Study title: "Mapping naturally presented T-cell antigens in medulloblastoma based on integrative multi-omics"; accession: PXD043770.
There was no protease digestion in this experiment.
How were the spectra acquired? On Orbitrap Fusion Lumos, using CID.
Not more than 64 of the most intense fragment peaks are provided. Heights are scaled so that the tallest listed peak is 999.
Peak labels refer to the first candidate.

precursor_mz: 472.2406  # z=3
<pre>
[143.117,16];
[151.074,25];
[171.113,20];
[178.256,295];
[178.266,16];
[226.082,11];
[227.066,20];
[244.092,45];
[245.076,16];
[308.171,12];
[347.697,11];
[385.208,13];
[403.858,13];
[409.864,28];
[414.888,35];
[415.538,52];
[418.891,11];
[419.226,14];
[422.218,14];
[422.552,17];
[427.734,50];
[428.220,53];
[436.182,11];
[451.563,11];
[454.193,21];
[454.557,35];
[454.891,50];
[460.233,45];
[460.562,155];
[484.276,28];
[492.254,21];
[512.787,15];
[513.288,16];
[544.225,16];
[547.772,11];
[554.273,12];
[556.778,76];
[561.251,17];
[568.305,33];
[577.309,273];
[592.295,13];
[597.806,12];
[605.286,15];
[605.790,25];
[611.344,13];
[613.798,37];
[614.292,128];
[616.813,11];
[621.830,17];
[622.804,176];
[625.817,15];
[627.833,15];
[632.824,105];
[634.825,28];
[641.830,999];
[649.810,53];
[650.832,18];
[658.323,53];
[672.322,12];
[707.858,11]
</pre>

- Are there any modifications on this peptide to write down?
  No modifications to list.

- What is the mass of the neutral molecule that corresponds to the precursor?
  A neutral mass of 1413.700 Da follows from (m/z − 1.00728) × 3.

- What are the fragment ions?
  561.25 → y5
554.27 → y9++
622.80 → y10++ +H
415.54 → y10+++
658.32 → y11++ +A
171.11 → b2 +VA
308.17 → b3 +H
611.34 → b5 +RF
427.73 → b7++ +KD
484.28 → b8++ +L
512.79 → b9++ +G
577.31 → b10++ +E
641.83 → b11++ +E
244.09 → y2-H2O
245.08 → y2-NH3
544.23 → y5-NH3
613.80 → y10-H2O++
614.29 → y10-NH3++
649.81 → y11-NH3++
419.23 → b7-NH3++
568.31 → b10-H2O++
632.82 → b11-H2O++
143.12 → a2
707.86 → p++
513.29 → b9++ iso1

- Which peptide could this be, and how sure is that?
  1) VAHRFKDLGEEN | near certain